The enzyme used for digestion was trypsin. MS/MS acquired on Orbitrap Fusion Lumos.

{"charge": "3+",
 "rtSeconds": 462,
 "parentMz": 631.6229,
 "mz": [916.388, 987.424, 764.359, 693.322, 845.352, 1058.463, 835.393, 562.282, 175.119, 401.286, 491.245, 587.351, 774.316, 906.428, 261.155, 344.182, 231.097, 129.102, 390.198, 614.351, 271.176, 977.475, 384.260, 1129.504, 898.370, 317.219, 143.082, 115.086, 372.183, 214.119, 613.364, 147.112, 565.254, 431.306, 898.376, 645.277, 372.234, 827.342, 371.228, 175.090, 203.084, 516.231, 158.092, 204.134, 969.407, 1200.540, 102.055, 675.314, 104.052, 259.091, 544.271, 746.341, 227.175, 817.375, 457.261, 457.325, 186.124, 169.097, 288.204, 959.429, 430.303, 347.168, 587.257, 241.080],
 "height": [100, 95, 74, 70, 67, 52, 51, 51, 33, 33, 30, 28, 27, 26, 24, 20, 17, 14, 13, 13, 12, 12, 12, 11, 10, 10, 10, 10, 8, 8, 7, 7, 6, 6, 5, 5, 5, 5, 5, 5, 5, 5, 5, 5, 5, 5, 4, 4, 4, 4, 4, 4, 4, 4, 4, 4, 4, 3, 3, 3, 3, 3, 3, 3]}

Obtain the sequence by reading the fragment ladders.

Charge 3+ and m/z 631.6229 put the neutral mass of the precursor at 1891.847 Da.

y ladder, read from the C-terminal end, beginning with water plus a proton (19.018):
y1 147.112: +128.094 = K
y2 204.134: +57.022 = G
y3 261.155: +57.021 = G
y4 390.198: +129.043 = E
y5 491.245: +101.047 = T
y6 562.282: +71.037 = A
y7 693.322: +131.040 = M
y8 764.359: +71.037 = A
y9 835.393: +71.034 = A
y10 906.428: +71.035 = A
y11 977.475: +71.047 = A
Remaining mass between the last y ion and MH+: 915.38 = a stretch that the mass alone does not identify

From a start of one proton (1.007), the b ions read from the N-terminal end:
b? 516.231: +515.224 = a stretch that the mass alone does not identify
b? 645.277: +129.046 = E
b? 774.316: +129.039 = E
b? 845.352: +71.036 = A
b? 916.388: +71.036 = A
b? 987.424: +71.036 = A
b? 1058.463: +71.039 = A
b? 1129.504: +71.041 = A
b? 1200.540: +71.036 = A

Sequence with mass gaps: <gap 515.224>EEAAAAAAMATEGGK.

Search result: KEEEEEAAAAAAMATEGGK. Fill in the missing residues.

515.224 Da is KEEE, whose residues add up to 515.223.
The whole peptide comes to 1891.847 Da, against 1891.847 measured.

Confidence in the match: 99%
Annotation: 102.06 imm. E, 104.05 imm. M, 115.09 int AA-CO, 129.10 y1-H2O, 143.08 int AA, 147.11 y1, 175.09 int AM-CO, 186.12 y2-H2O, 203.08 int AM, 204.13 y2, 214.12 int AAA, 231.10 int TE, 241.08 int EE-H2O, 259.09 int EE, 261.16 y3, 347.17 y7++, 372.18 y4-H2O, 390.20 y4, 491.25 y5, 516.23 b4, 544.27 y6-H2O, 562.28 y6, 565.25 b11++, 645.28 b5, 675.31 y7-H2O, 693.32 y7, 746.34 y8-H2O, 764.36 y8, 774.32 b6, 827.34 b7-H2O, 835.39 y9, 845.35 b7, 898.38 b8-H2O, 906.43 y10, 916.39 b8, 959.43 a9, 969.41 b9-H2O, 977.48 y11, 987.42 b9, 1058.46 b10, 1129.50 b11, 1200.54 b12